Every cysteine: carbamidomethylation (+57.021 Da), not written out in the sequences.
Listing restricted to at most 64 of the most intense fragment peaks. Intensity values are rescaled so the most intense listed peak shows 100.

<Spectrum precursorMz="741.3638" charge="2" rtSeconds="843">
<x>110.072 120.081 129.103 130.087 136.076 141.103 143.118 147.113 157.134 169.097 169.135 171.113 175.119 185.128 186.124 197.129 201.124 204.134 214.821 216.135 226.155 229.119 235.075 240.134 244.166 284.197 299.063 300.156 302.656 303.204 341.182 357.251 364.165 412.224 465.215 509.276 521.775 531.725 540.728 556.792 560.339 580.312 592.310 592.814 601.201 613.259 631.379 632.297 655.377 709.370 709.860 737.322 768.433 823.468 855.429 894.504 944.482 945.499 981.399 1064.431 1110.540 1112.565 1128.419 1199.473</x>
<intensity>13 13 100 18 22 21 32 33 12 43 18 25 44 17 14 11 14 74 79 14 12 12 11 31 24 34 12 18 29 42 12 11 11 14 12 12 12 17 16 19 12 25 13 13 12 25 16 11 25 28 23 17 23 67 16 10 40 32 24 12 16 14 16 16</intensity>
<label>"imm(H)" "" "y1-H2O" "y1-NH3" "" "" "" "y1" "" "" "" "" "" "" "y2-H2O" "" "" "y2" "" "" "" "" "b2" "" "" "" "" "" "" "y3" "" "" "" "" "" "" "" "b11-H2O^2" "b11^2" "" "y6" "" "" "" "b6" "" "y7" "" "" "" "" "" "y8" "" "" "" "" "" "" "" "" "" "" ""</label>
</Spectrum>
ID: M[Oxidation]SGGDHIHAGTVVGK
Posterior probability: 0.99
Runners-up: none
Formula: C61H100N20O21S | Monoisotopic mass: 1480.7093 Da | Mass error: +2.6 ppm | Intensity explained: 27% | Precursor neutral mass: 1480.713 Da | Order not fixed by the main ion series: M1-S2, G3-H6, G10-T11
Probably co-isolated: GILAM[Oxidation]DESNATCGK [z=2] - 171.113 b2, 284.197 b3, 364.165 y3, 465.215 y4, 737.322 y7, 981.399 y9, 1199.473 y11

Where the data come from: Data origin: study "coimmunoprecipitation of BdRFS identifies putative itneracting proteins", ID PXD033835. The material is from Brachypodium distachyon. The sample: material: leaf; health: healthy; extract: co-immunoprecipitation eluate, in-gel trypsin digest. enzyme=trypsin. Fragmentation: HCD; instrument: Q Exactive HF.